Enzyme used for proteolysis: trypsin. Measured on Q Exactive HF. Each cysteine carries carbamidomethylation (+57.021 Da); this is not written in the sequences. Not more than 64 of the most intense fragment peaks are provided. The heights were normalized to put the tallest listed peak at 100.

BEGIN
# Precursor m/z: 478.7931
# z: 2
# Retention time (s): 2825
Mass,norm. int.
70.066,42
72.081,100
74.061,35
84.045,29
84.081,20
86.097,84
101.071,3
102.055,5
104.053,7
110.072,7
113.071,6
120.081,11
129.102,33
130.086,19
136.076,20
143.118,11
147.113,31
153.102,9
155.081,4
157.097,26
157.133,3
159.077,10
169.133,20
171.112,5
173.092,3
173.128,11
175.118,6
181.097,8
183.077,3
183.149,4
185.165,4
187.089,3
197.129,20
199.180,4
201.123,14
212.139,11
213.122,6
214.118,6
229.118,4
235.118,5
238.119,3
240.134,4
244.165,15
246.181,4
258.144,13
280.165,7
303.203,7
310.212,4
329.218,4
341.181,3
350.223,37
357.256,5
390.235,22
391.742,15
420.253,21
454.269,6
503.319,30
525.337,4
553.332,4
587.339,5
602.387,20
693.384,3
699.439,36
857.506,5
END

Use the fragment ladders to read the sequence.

Precursor (2+) at m/z 478.7931: neutral mass 955.572 Da.

In the y series, reading runs from the C-terminus and begins at water plus a proton (19.018):
y1 147.113: +128.095 = K
y2 246.181: +99.068 = V
y3 303.203: +57.022 = G
y4 390.235: +87.032 = S
y5 503.319: +113.084 = L/I
y6 602.387: +99.068 = V
y7 699.439: +97.052 = P
y9 857.506: +158.067 = tentatively A + S, or G + T, order unknown
The gap from the last y ion to the whole peptide (MH+) is 99.07, which corresponds to V

b series, reading in from the N-terminus, initial value a proton (1.007):
b ion 157.097: +156.090 = tentatively R, or G + V, order unknown
b ion 258.144: +101.047 = T
b ion 454.269: +196.125 = tentatively P + V, order unknown

b 157.097 plus y 857.506 differs from the neutral mass plus two protons by 57.02 = G

The spectrum is assigned to VGTPVISGVK, calculated mass 955.570 Da. Note that the steps do not separate L from I.

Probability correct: 0.99
Marked peaks:
72.081: immonium V
86.097: immonium L/I
70.066: immonium P
350.223: y7++
699.439: y7
74.061: immonium T
129.102: a2
147.113: y1
503.319: y5
157.097: b2
390.235: y4
420.253: y9-H2O++
169.133: internal PV-CO
197.129: internal PV
602.387: y6
84.081: immonium K-NH3
130.086: y1-NH3
391.742: y8-H2O++
201.123: internal IS
258.144: b3
173.128: internal IS-CO
159.077: internal GT
303.203: y3
454.269: b5
857.506: y9
553.332: internal PVISGV
310.212: internal PVI
246.181: y2
240.134: b3-H2O